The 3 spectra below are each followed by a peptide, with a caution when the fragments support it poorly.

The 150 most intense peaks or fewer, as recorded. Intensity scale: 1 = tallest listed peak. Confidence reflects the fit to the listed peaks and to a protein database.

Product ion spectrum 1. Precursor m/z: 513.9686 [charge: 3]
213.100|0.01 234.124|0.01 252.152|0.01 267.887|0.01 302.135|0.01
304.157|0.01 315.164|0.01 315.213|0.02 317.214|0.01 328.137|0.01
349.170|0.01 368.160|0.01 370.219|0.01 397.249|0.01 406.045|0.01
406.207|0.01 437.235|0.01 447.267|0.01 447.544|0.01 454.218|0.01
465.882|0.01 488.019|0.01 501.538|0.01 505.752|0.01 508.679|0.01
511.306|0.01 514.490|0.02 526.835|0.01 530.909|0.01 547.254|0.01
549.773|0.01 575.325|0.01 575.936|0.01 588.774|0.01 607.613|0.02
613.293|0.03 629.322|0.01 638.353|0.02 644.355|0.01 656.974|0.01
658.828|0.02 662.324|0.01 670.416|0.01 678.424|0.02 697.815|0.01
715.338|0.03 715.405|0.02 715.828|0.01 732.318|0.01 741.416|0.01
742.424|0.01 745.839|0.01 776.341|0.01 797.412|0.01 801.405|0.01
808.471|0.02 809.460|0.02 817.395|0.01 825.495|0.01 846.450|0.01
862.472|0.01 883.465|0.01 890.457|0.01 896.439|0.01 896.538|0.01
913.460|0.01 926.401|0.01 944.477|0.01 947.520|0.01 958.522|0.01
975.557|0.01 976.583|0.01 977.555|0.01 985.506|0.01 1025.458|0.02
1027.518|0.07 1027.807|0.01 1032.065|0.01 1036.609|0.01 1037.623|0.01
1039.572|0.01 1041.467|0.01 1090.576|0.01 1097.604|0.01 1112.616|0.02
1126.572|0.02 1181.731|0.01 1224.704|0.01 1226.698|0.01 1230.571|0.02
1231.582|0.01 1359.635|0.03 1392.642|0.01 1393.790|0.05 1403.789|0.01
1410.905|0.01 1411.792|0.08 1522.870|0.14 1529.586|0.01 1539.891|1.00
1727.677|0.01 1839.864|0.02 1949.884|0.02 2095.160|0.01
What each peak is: 678.424 (y6); 825.495 (y7 +F); 896.538 (y8 +A); 1224.704 (y11 +EAK); 644.355 (b5); 715.405 (b6 +A); 862.472 (b7 +F); 975.557 (b8 +L); 1112.616 (b9 +H); 1393.790 (b12 +IPA); 808.471 (y7-NH3); 958.522 (b8-NH3); 1539.891 (parent)
Matches: {"K(+86.04)TEAKAFLHIPAK": "25%", "KTEAK(+86.04)AFLHIPAK": "15%"}
Positional isomers that this scan does not fully resolve.

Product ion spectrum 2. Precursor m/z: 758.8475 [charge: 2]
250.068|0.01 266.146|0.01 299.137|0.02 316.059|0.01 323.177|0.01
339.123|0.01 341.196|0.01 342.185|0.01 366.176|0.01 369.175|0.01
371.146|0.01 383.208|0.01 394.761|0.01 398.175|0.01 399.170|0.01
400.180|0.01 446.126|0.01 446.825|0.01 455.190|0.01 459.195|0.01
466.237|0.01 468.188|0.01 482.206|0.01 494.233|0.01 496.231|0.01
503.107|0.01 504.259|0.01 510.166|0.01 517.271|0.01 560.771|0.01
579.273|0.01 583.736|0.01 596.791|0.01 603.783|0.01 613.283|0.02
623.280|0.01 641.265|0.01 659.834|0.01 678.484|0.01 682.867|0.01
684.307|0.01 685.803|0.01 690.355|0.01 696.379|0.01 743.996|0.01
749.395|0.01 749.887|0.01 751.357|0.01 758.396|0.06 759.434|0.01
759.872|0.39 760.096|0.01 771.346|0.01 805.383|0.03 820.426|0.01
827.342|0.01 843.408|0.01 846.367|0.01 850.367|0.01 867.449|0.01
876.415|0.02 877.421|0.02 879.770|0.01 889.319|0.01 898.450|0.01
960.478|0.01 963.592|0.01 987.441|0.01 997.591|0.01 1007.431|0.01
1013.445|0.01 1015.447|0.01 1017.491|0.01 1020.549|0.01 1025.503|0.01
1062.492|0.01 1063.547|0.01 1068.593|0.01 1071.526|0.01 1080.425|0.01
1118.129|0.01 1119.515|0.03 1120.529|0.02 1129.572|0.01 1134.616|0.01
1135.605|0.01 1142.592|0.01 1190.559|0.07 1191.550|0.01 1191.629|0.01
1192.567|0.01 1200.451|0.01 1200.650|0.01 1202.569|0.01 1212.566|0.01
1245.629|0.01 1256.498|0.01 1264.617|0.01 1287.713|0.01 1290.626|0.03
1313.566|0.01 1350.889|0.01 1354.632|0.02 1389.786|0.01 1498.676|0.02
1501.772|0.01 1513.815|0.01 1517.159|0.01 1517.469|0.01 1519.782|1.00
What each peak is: 341.196 (y3 +HGK); 504.259 (y4 +Y); 690.355 (y5 +K(+58.01)); 805.383 (y6 +D); 876.415 (y7 +A); 1062.492 (y8 +W); 1119.515 (y9 +G); 1190.559 (y10 +A); 398.175 (b3 +YYA); 455.190 (b4 +G); 641.265 (b5 +W); 827.342 (b7 +AD); 1013.445 (b8 +K(+58.01)); 1313.566 (b10 +YH); 685.803 (b11++ +G); 299.137 (a2)
Matches: {"YYAGWADK(+58.01)YHGK": "35%"}

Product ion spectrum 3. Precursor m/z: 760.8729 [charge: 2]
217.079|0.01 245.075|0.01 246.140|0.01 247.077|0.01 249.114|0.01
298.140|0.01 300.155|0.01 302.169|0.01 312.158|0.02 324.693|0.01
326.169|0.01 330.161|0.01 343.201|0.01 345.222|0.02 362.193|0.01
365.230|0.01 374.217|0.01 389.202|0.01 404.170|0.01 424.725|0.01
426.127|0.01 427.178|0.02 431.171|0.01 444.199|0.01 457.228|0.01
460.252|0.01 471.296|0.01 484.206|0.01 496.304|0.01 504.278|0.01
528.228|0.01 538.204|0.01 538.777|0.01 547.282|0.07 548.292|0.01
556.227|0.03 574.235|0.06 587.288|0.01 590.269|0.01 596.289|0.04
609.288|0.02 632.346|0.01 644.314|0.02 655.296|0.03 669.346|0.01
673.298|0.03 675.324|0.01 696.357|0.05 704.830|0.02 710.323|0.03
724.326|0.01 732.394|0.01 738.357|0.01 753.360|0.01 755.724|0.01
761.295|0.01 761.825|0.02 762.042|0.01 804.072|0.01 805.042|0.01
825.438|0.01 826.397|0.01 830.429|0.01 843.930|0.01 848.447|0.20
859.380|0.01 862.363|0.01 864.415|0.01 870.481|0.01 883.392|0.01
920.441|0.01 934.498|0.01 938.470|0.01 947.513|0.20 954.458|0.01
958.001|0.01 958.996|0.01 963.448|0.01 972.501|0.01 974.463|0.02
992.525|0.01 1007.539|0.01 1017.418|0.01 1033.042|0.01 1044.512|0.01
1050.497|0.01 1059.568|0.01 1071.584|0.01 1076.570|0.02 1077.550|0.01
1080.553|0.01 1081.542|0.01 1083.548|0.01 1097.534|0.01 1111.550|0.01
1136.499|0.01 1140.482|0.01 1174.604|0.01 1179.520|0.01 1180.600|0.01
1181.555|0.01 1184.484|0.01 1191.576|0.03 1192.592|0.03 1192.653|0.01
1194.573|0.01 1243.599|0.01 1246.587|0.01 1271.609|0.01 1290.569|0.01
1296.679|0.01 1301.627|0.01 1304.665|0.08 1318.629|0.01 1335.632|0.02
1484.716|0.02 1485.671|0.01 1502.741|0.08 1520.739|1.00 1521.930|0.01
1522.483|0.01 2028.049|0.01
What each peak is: 345.222 (y3 +LGR); 460.252 (y4 +D); 547.282 (y5 +S); 848.447 (y7 +SK(+86.04)); 424.725 (y7++); 947.513 (y8 +V); 1076.570 (y9 +E); 538.777 (y9++); 1191.576 (y10 +D); 596.289 (y10++); 1304.665 (y11 +L); 696.357 (y12++ +S); 217.079 (b2 +ES); 330.161 (b3 +L); 574.235 (b5 +DE); 673.298 (b6 +V); 974.463 (b8 +SK(+86.04)); 830.429 (y7-H2O); 587.288 (y10-H2O++); 644.314 (y11-NH3++); 312.158 (b3-H2O); 427.178 (b4-H2O); 556.227 (b5-H2O); 655.296 (b6-H2O); 1271.609 (b11-H2O); 302.169 (a3); 1520.739 (parent); 245.075 (internal DE); 389.202 (internal SK(+86.04)S); 457.228 (internal LDEV)
Matches: {"ESLDEVSK(+86.04)SDLGR": "85%"}

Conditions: The origin of the sample is Mus musculus. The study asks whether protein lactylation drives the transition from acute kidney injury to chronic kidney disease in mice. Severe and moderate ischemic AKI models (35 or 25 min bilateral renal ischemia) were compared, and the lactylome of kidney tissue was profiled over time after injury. The protease here was trypsin. The peptides were measured on timsTOF Pro. Where isotope peaks gave a fragment's charge, it was converted to its singly charged m/z.